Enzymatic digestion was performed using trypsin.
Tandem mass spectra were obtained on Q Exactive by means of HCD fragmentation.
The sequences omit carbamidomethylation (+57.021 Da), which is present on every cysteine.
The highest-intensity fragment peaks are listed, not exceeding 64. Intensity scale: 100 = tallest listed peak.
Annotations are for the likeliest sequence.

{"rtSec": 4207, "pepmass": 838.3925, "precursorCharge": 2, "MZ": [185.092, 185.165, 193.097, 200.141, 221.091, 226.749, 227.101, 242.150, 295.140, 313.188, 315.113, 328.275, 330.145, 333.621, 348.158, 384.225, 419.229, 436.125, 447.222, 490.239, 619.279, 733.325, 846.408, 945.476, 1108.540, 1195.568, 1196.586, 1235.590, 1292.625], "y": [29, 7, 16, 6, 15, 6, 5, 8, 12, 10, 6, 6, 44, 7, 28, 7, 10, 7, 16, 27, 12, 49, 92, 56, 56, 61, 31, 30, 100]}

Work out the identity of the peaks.
- 490.239: y3 +WER
- 619.279: y4 +E
- 733.325: y5 +N
- 846.408: y6 +L
- 945.476: y7 +V
- 1108.540: y8 +Y
- 1195.568: y9 +S
- 1292.625: y10 +P
- 221.091: b2 +GY
- 193.097: a2
- 185.092: int. PS
- 447.222: int. PSYV

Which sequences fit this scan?
#1 GYYPSYVLNEWER, 0.99